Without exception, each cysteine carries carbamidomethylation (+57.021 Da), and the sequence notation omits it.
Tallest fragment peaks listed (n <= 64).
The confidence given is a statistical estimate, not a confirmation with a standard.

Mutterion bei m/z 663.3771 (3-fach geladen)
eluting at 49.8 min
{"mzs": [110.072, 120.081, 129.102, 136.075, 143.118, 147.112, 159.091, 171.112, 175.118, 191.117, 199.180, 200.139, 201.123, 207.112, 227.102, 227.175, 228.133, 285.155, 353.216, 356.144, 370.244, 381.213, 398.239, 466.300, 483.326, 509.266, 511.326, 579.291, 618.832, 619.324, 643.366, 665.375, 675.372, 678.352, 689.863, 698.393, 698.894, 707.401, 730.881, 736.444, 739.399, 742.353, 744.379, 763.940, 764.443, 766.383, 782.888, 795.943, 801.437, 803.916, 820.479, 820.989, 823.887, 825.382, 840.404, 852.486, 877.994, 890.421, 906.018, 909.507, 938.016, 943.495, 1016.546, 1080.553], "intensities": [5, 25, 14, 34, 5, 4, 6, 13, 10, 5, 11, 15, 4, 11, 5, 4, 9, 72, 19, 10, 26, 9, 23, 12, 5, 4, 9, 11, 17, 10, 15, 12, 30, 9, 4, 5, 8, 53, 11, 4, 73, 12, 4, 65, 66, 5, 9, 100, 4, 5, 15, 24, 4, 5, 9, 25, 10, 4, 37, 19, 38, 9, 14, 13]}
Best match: LGNLLQLRPGALYSGLM(ox)R - very high, 99%
Formula: C88H150N26O24S
Theoretical neutral mass: 1987.1037 Da
Intensity explained: 74%
Cleavages seen: 11 of 17
Organism: Homo sapiens
Order not fixed by the main ion series: P9-L12, S14-M17
Fragment ions:
  175.118 y1
  579.291 y5
  742.353 y6
  1080.553 y10
  618.832 y11^2
  675.372 y12^2
  739.399 y13^2
  795.943 y14^2
  852.486 y15^2
  909.507 y16^2
  938.016 y17^2
  171.112 b2
  285.155 b3
  398.239 b4
  511.326 b5
  678.352 y6-CH4SO
  1016.546 y10-CH4SO
  707.401 y13-CH4SO^2
  730.881 y13-NH3^2
  763.940 y14-CH4SO^2
  906.018 y17-CH4SO^2
  381.213 b4-NH3
  143.118 a2
  370.244 a4
  483.326 a5
  199.180 LL-CO internal
  200.139 NL-CO internal
  227.175 LL internal
  228.133 NL internal
  136.075 immonium Y
  764.443 y14-CH4SO^2+i

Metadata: The sample derives from Homo sapiens. Fragmentation mode: HCD.